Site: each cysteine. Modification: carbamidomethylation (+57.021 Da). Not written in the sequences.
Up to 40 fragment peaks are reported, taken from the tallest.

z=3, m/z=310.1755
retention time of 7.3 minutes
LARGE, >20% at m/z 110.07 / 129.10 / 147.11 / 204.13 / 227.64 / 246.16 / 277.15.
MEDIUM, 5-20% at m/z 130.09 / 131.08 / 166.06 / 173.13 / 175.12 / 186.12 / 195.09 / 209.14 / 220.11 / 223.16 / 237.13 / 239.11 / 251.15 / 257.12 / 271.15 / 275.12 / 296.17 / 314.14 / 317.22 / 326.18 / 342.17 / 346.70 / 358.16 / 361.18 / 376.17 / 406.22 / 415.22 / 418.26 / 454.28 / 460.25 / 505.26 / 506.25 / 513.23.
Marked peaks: 147.11 = y1 +K | 204.13 = y2 +G | 317.22 = y3 +L | 454.28 = y4 +H | 227.64 = y4++ | 296.17 = y5++ +H | 346.70 = y6++ +T | 415.22 = y7++ +H | 277.15 = y7+++ | 237.13 = b2 +VH | 129.10 = y1-H2O | 130.09 = y1-NH3 | 186.12 = y2-H2O | 406.22 = y7-H2O++ | 209.14 = a2 | 223.16 = HL-CO internal | 239.11 = HT internal | 251.15 = HL internal | 275.12 = HH internal | 358.16 = HTH-H2O internal | 376.17 = HTH internal | 513.23 = HTHH internal | 110.07 = Imm-H
Sequences that fit:
1) VHTHHLGK [confident, 99%]
PTMs: none | Share of listed intensity explained: 70% | Bonds covered: 7 of 7 | Observed mass: 927.505 Da

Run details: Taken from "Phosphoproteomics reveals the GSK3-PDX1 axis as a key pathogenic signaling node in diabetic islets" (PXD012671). Species listed for the study: Homo sapiens and Mus musculus. Recorded for this sample: material: pancreatic islets. enzyme=trypsin. Instrument used: Q Exactive. Fragmentation used: HCD.